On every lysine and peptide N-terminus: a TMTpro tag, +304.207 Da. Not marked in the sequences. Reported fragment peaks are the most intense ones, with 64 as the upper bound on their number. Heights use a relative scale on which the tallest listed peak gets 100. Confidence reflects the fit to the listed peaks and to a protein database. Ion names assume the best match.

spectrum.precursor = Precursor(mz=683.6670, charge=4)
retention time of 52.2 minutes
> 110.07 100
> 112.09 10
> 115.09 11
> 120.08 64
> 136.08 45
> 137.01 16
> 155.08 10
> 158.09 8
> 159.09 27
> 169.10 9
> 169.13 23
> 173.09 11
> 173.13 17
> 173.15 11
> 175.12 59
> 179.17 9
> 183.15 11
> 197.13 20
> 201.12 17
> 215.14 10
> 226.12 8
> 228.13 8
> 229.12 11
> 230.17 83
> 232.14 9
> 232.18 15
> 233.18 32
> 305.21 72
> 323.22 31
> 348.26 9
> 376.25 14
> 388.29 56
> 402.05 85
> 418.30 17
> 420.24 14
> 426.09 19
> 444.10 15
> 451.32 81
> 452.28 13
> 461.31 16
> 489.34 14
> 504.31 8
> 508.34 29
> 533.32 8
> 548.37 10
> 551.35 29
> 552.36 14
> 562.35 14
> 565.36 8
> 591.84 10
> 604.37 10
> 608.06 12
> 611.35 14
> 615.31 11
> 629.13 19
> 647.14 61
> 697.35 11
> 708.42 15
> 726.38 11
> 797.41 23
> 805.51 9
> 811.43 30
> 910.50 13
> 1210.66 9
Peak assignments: 451.32 y1 +K, 508.34 y2 +G, 611.35 y3 +C, 726.38 y4 +D, 797.41 y5 +A, 910.50 y6 +I, 420.24 b1 +D, 805.51 b6++, 608.06 b8+++ +VI, 305.21 intact tag
Suggested sequence: DKPLKDVIIADCGK
Confidence: 90%
Modifications: only the fixed ones; Elemental formula: C98[13C]28H215N21[15N]8O33S; Calculated monoisotopic mass: 2730.6460 Da; Precursor mass error: -2.6 ppm; Matched intensity: 19%

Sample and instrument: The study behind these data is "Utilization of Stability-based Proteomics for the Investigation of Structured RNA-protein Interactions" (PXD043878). This sample is of Homo sapiens origin. Sample conditions: strain: LNCaP; material: nuclear lysate. Cleaved with trypsin. The instrument in this experiment was Orbitrap Exploris 480; ions were fragmented by HCD.